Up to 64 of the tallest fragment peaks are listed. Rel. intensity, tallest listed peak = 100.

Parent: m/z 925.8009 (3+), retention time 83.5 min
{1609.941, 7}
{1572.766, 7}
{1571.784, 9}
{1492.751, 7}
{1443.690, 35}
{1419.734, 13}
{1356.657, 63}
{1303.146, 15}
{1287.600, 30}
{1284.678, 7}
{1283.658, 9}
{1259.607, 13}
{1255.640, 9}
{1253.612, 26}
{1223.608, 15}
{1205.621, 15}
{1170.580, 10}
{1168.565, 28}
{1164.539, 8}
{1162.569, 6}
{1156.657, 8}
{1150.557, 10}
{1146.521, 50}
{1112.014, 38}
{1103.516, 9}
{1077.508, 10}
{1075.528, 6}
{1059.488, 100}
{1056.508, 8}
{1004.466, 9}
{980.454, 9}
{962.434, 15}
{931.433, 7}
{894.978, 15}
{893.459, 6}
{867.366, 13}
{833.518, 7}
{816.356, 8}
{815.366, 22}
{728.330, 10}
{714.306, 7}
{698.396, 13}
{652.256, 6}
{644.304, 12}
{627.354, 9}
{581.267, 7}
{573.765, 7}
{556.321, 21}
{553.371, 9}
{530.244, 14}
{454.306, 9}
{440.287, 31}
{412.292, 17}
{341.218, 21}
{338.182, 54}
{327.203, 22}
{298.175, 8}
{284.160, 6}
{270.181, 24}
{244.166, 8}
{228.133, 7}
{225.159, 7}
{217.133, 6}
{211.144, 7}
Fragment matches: y(2) = 338.182 | y(4) = 581.267 | y(5) = 728.330 | y(6) = 815.366 | y(7) = 962.434 | y(8) = 1059.488 | y(8)^2+ = 530.244 | y(9) = 1146.521 | y(9)^2+ = 573.765 | y(10) = 1259.607 | y(11) = 1356.657 | y(12) = 1443.690 | y(13) = 1571.784 | y(16)^2+ = 1004.466 | y(18)^2+ = 1112.014 | y(19)^2+ = 1168.565 | y(21)^2+ = 1253.612 | y(22)^2+ = 1303.146 | b(3) = 270.181 | b(4) = 327.203 | b(5) = 440.287 | b(6) = 553.371 | b(13) = 1419.734 | a(5) = 412.292 | internal-PL = 211.144 | internal-SPL = 298.175
Possible peptides: {"AVVGLISQFC(+57.02)EKSPLSPFSFQDYR": "high"}
Precursor mass error: +2.6 ppm | Explained intensity: 63% | Bonds covered: 17 of 23 | Protein's organism: Nasonia vitripennis | Order taken from the database: A1-V2, S7-Q8, F9-E11, Q21-D22, Y23-R24

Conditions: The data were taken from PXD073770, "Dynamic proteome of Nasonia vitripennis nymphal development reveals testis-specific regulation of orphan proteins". The specimen is from Nasonia vitripennis. Protein cleavage by trypsin. Spectrometer: Q Exactive HF.